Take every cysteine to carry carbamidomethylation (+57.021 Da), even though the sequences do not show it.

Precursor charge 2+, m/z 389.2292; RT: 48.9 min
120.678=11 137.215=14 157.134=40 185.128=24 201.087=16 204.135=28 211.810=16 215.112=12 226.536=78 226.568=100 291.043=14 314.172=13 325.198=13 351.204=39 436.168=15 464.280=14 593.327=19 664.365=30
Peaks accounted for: a2 at 157.134, b2 at 185.128, int(AE) at 201.087, y2 at 204.135, b3 at 314.172, y3 at 351.204, y4 at 464.280, y5 at 593.327, y6 at 664.365
Best hit: LAELFGK, probability 99%
Monoisotopic mass: 776.4432 Da
Error: +0.8 ppm
Share of listed intensity explained: 45%
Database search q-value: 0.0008
Species: Fervidobacterium gondwanense
Observed mass: 776.444 Da

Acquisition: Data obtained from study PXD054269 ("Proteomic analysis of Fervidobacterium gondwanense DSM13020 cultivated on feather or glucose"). The sample was taken from Fervidobacterium gondwanense DSM 13020. Sample details: strain: DSM 13020; genome: CP126501. Proteolysis was carried out with trypsin. Instrument for these spectra: Orbitrap Exploris 480.